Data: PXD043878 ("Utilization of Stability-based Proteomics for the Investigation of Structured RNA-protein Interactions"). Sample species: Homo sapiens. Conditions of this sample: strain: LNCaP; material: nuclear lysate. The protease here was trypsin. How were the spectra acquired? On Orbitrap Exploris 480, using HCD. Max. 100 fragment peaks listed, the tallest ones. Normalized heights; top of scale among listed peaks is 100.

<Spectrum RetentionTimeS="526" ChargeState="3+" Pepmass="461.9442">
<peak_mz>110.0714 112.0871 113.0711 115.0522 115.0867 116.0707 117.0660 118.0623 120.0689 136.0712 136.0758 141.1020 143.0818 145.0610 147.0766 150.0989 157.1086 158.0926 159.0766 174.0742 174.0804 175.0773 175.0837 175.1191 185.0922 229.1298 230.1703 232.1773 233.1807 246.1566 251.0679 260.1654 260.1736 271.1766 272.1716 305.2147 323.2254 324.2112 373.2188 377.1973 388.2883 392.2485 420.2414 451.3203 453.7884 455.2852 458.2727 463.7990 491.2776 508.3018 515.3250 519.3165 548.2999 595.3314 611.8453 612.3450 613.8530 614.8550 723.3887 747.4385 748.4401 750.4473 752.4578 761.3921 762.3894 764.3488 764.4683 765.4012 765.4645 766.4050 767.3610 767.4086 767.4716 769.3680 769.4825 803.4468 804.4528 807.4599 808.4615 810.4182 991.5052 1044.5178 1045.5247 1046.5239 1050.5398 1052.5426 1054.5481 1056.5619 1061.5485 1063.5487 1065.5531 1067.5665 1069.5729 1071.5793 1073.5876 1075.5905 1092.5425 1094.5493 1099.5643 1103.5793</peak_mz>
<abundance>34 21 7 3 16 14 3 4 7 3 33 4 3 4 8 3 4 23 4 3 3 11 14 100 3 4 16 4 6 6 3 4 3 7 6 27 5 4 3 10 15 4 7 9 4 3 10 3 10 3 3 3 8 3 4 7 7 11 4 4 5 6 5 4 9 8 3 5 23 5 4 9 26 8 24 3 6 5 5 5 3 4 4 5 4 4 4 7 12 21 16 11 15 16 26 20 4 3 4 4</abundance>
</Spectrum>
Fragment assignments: y1 +R 175.1191 | y2 +A 246.1566 | b1 +(+304.21)-D 420.2414 | b3 2+ +K(+304.21)G 455.2852 | b4 2+ +Q 519.3165 | y1-H2O 157.1086 | y1-NH3 158.0926 | y2-NH3 229.1298 | a1 392.2485 | imm(R-NH3) 112.0871 | cleaved tag 305.2147
Plausible peptides:
1. (+304.21)-DK(+304.21)GQTAR (good)
Monoisotopic mass: 1382.8127 Da
Mass error: -1.4 ppm
Share of listed intensity explained: 22%
Bond coverage: 5 of 6
Neutral mass: 1382.811 Da